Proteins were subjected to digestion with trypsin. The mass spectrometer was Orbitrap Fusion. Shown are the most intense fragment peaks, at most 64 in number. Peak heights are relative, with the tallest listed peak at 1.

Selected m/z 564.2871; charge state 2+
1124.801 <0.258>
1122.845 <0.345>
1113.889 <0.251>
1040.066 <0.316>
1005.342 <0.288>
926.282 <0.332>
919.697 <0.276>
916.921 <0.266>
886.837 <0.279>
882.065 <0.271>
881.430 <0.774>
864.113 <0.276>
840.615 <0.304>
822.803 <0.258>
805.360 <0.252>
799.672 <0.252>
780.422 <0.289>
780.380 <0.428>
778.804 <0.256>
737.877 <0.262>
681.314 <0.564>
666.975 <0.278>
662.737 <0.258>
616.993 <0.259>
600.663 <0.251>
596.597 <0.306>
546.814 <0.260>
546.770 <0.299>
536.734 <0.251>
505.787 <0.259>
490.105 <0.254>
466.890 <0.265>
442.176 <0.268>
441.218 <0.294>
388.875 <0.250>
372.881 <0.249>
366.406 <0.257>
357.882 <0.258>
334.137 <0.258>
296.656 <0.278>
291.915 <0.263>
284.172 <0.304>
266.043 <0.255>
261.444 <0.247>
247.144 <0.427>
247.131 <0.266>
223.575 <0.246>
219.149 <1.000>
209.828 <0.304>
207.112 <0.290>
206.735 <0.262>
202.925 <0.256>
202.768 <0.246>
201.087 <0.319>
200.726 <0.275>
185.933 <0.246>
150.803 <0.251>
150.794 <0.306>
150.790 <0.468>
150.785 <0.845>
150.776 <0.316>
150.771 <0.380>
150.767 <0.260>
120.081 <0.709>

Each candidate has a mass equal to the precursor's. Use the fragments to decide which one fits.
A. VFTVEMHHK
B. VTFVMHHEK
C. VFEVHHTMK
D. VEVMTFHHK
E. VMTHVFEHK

A
Matches among the b and y ions: 6 for A, 2 for B, 3 for C, 1 for D and 1 for E.

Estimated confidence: 0.98
Peaks accounted for: 284.172 (y2); 681.314 (y5); 780.380 (y6); 881.430 (y7); 441.218 (y7++); 247.144 (b2); 219.149 (a2); 120.081 (Imm-F)